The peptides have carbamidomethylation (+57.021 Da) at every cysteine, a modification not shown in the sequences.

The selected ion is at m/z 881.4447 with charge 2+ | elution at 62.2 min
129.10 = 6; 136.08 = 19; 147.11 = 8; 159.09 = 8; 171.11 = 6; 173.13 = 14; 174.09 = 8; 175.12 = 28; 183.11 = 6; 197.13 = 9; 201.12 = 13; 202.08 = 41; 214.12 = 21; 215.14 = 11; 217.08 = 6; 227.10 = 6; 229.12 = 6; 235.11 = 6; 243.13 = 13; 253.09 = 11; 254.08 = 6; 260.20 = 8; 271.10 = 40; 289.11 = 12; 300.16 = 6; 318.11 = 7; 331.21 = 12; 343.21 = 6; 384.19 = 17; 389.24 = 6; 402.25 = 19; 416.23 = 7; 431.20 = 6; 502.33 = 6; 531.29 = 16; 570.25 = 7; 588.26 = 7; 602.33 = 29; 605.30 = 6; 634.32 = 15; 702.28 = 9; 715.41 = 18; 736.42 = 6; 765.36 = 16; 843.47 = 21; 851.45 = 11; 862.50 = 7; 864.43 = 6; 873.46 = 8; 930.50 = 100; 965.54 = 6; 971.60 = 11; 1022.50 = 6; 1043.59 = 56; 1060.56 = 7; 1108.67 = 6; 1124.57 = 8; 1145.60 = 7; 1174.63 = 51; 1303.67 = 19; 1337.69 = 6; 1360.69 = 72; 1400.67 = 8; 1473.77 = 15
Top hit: NSSLGEMISQLAEAGVR
ID confidence: confident
Alternatives: none
Mods: none
Monoisotopic mass: 1760.8727 Da
Explained intensity: 68%
Bonds covered: 14 of 16
From protein: Phosphoenolpyruvate synthase (ppsA, Q0KA33)
Position in protein: 29-45
Measured neutral mass: 1760.875 Da
Order not fixed by the main ion series: N1-S2, G15-V16
Ions assigned:
175.12 y1
331.21 y3
402.25 y4
531.29 y5
602.33 y6
715.41 y7
843.47 y8
930.50 y9
1043.59 y10
1174.63 y11
1303.67 y12
1360.69 y13
1473.77 y14
202.08 b2
289.11 b3
588.26 b6
271.10 b3-H2O
384.19 b4-H2O
570.25 b6-H2O
702.28 b7-NH3
174.09 a2
171.11 int. LG
173.13 int. SL-CO
183.11 int. SL-H2O
201.12 int. SL
300.16 int. LGE
318.11 int. GEM
431.20 int. LGEM

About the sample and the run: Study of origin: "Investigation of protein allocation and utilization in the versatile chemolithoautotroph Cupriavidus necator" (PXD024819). This one is from Cupriavidus necator H16. Experimental condition: strain: H16 (DSM 428); genome: GCA_000009285.2; material: whole cells; setting: chemostat steady state; medium: minimal medium, ammonium limitation (fructose carbon source); dilution rate: 0.25 per hour. The digest was prepared with trypsin. Instrument: Q Exactive HF; fragmentation: HCD.